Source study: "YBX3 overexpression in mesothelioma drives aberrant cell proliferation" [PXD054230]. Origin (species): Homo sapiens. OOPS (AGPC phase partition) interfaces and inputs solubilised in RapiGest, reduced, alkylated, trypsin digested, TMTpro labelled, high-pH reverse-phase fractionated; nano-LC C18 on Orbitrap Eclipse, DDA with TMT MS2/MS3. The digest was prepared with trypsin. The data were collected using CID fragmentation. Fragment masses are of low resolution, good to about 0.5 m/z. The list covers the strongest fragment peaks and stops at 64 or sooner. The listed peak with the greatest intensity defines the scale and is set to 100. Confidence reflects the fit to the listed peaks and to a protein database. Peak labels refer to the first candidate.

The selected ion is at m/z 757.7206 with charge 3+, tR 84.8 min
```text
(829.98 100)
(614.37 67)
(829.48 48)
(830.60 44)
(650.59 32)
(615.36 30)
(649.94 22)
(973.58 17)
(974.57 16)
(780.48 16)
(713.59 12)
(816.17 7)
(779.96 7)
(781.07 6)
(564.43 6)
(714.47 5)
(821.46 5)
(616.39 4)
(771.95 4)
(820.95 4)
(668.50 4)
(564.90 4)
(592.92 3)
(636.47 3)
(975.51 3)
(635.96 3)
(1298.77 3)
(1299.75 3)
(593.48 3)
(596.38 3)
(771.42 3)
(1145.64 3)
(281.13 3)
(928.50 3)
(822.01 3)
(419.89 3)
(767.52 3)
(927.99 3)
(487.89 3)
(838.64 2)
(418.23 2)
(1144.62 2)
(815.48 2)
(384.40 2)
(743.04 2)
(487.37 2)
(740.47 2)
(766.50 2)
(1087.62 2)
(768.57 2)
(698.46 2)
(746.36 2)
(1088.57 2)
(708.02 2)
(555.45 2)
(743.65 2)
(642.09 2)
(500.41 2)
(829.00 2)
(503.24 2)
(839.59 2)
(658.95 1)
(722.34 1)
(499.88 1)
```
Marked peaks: y2 +FD at 281.13 | y3 +H at 418.23 | y5 +PV at 614.37 | y8 +PYV at 973.58 | y8++ at 487.37 | y9 +N at 1087.62 | y10 +G at 1144.62 | b3 +(tmtpro)-HII at 668.50 | b4 +V at 767.52 | b4++ at 384.40 | b5 +A at 838.64 | b5++ at 419.89 | b8++ +C(cam)EG at 592.92 | b9 +N at 1298.77 | b9++ at 649.94 | b11++ +PY at 779.96 | b12++ +V at 829.48 | y5-H2O at 596.38 | y6 or b16+++ at 713.59 | y5 13C at 615.36 | b5 13C at 839.59 | b9 13C at 1299.75
Matches:
  (tmtpro)-HIIVAC(cam)EGNPYVPVHFD | confident, 99%
Modifications: a TMTpro tag on the N-terminus and carbamidomethylation on C6
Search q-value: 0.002
Protein: Ribonuclease pancreatic (RNASE1, P61823)
Residues: 131-147
Precursor neutral mass: 2270.140 Da